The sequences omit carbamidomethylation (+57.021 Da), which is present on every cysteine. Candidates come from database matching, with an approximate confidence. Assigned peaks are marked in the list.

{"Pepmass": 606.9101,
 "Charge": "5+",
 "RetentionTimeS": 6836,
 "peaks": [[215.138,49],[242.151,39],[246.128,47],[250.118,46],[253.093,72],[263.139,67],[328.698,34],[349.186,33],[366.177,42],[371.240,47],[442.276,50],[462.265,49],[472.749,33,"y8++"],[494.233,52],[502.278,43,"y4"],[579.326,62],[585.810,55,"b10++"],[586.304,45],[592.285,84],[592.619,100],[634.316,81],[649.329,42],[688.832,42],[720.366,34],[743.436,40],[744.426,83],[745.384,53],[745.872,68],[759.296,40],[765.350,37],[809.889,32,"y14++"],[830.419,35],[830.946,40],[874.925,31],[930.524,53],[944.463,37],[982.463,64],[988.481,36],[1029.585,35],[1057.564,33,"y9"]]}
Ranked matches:
1. LAKAHYVCLNIECGKDTLAELEHAFK - weak
Neutral mass: 3029.514 Da

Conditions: Organism: Cupriavidus metallidurans CH34. Ultrasonication, ultracentrifugation into soluble and membrane fractions, SP3 digestion with trypsin/Lys-C, C18 cleanup; 180 min nanoLC gradient, Orbitrap Exploris 480 with FAIMS, label-free. Recorded for this sample: medium: Tris-buffered mineral salt medium with sodium gluconate. Protein cleavage by trypsin. Setup: Orbitrap Exploris 480, HCD.